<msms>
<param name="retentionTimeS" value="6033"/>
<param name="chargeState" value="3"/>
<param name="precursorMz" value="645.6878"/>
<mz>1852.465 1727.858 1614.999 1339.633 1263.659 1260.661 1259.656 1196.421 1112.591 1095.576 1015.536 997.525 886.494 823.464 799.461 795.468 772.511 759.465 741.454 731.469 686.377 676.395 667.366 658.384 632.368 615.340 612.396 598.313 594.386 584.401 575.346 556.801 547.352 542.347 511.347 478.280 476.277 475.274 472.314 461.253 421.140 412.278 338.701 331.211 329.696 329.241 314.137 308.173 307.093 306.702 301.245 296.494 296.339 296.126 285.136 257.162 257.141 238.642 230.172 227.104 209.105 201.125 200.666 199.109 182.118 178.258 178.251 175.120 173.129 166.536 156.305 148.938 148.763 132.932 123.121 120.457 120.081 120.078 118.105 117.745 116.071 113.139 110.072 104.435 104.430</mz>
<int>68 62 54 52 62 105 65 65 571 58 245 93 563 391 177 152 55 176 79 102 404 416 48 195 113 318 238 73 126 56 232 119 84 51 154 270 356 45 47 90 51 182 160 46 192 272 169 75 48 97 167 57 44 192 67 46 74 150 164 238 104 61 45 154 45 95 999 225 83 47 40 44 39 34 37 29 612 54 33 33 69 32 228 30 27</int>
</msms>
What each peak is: [(110.072, "Imm-H"), (120.081, "Imm-F"), (173.129, "int(VT-CO)"), (175.120, "y1"), (199.109, "int(PE-CO)"), (201.125, "int(VT)"), (209.105, "int(AH)"), (227.104, "int(PE)"), (230.172, "tag ion"), (257.141, "int(HF-CO)"), (257.162, "y2-NH3"), (285.136, "int(HF)"), (296.126, "int(PES-H2O)"), (301.245, "a1"), (308.173, "y5²⁺"), (314.137, "int(PES)"), (329.241, "b1"), (331.211, "y3"), (412.278, "b2-CH4SO"), (461.253, "y4-NH3"), (476.277, "b2"), (478.280, "y4"), (511.347, "b3-CH4SO"), (547.352, "a3"), (556.801, "y10²⁺"), (575.346, "b3"), (598.313, "y5-NH3"), (612.396, "b4-CH4SO"), (615.340, "y5"), (658.384, "b4-H2O"), (676.395, "b4"), (686.377, "y6"), (759.465, "b5-CH4SO"), (795.468, "a5"), (799.461, "y7"), (823.464, "b5"), (886.494, "y8"), (997.525, "y9-H2O"), (1015.536, "y9"), (1112.591, "y10"), (1259.656, "y11")]
Shortlist:
- [TMT6plex]-VM[Oxidation]VTFPESIAHFGVR (0.99)
Formula: C86[13C]4H140N21[15N]O23S | Theoretical neutral mass: 1934.0287 Da | Matched intensity: 69% | Bonds covered: 13 of 14 | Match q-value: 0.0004 | Species: Desulfitobacterium hafniense

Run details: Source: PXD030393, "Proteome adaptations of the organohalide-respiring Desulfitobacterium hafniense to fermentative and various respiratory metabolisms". This sample is of Desulfitobacterium hafniense DCB-2 origin. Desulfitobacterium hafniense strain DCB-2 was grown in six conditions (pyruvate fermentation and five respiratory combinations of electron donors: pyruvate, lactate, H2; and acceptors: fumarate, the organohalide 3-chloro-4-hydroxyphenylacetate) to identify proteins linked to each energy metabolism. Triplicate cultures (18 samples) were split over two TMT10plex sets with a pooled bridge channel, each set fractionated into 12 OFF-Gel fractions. Sample conditions: strain: DCB-2; material: cells; extract: OFF-Gel peptide fraction; fraction: 09. Digestion of the proteins employed trypsin. Measured on Orbitrap Fusion Lumos (HCD).